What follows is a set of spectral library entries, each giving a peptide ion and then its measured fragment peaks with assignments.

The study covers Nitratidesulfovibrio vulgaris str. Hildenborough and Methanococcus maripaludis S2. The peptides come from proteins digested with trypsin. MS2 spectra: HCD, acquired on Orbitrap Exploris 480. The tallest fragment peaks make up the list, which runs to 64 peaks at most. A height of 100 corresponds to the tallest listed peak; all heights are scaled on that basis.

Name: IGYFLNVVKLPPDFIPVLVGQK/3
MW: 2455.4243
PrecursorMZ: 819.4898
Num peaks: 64
120.08 13 F immonium
129.10 20 y1-H2O
136.08 50 Y immonium
147.11 4 y1
169.13 4 PV-CO internal
171.11 5 b2
197.13 5 PV internal
214.12 6 NV internal
228.17 6 VK internal
233.17 4
283.14 6 YF-CO internal
310.14 7 PPD internal
310.21 7 IPV internal
311.14 5 YF internal
313.19 7 NVV internal
327.20 5 LNV internal
332.19 14 y3
334.18 21 b3
360.16 5 PDF internal
368.16 12 GYF internal
370.74 20 y7++
375.20 4 FLN internal
431.26 11 y4
453.25 12 a4
457.21 6 PPDF internal
474.27 5 FLNV internal
481.25 14 b4
536.36 4
544.35 14 y5
554.37 16
566.34 6
570.29 11 PPDFI internal
594.36 5
606.86 5 y11++
643.42 4
655.38 85 y12++
667.45 10
691.35 6 b6-NH3
694.36 5
698.39 4
740.47 100 y7
790.42 8 b7-NH3
797.47 4
807.44 8 b7
814.53 7
825.51 6 y15++
853.55 6 y8
879.50 4
906.52 5 b8
932.06 6 y17++
978.58 6
988.60 4 y18++
1000.63 7 y9
1034.61 11 b9
1062.15 4
1115.65 13 y10
1123.66 5
1129.68 5 b10-H2O
1130.67 5 b10-NH3
1147.69 21 b10
1172.68 5
1212.71 23 y11
1309.76 63 y12
1422.85 6 y13
Estimated probability: 99%

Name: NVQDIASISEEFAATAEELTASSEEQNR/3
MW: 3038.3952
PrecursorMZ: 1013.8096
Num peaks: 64
101.07 14 Q immonium
120.08 29 F immonium
129.10 26
136.08 8
173.09 10 AT internal
175.12 15 y1
186.12 33 a2
201.09 10 AE internal
214.12 25 b2
244.09 10 QD internal
259.09 10 EE internal
289.16 10 y2
342.18 12 b3
357.18 8 QDI internal
417.22 19 y3
431.18 10 TAEE internal
457.21 42 b4
543.29 8
546.26 21 y4
553.27 9 b5-NH3
570.29 34 b5
624.30 14 b6-NH3
641.32 28 b6
642.32 18
675.30 25 y5
676.32 11
703.33 11
711.34 12 b7-NH3
718.30 8
728.36 12 b7
762.34 45 y6
790.36 9
806.40 8
807.41 8
823.43 23 b8-H2O
824.43 30 b8-NH3
831.37 10 y7-H2O
832.36 9
841.43 11 b8
842.46 10
849.37 91 y7
902.42 13
904.40 8
920.41 67 y8
923.43 11
1005.50 11
1006.02 21
1006.51 12
1015.54 100
1021.46 52 y9
1022.46 61 y9 13C
1134.53 21 y10
1135.54 30
1138.61 8
1171.55 8
1185.61 8
1185.93 9
1188.58 8
1263.60 17 y11
1264.57 17
1392.63 12 y12
1393.63 22
1464.68 12
1565.74 12
Estimated probability: 99%